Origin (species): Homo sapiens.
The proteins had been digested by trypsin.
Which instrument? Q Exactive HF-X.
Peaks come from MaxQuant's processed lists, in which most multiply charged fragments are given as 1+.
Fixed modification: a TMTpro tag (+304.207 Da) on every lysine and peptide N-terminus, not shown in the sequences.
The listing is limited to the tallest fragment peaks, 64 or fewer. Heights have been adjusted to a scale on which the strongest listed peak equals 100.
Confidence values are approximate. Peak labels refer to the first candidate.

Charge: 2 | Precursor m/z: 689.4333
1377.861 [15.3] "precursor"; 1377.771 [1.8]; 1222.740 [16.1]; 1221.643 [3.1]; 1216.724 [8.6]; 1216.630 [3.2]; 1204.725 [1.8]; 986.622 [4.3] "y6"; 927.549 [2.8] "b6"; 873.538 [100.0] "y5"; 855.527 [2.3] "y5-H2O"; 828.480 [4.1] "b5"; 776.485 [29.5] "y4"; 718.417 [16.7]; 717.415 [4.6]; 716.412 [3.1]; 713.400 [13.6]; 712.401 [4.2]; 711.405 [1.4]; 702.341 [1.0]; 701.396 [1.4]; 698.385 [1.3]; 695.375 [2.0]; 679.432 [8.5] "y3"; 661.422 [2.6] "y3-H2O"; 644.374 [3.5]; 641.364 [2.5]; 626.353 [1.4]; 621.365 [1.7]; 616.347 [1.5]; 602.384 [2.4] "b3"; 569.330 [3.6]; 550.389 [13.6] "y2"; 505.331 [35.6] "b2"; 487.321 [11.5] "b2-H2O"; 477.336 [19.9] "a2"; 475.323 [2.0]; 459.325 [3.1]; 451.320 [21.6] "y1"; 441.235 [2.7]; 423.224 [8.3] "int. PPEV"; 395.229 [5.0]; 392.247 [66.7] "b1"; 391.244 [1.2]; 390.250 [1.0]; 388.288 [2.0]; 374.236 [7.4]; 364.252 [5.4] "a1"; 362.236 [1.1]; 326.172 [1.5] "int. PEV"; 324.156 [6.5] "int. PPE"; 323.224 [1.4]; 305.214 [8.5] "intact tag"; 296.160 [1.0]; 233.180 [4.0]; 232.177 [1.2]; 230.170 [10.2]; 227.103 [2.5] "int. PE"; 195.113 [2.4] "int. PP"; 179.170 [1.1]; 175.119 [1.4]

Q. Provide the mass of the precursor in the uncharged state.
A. Evaluating 2 × (m/z − 1.00728) gives 1376.852 Da.

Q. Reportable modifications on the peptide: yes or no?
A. None to report.

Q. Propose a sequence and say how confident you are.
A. SIPPEVK, probability 98%

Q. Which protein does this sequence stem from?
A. Alpha-1-antitrypsin (SERPINA1, P01009), residues 383 to 389 (not unique: other genes encoding it, 1).

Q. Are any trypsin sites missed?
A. It has none.

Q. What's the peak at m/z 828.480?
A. For m/z 828.480, the assignment is b5: the first 5 residues (SIPPE), charge 1+.

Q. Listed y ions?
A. y1, y2, y3, y4, y5 and y6.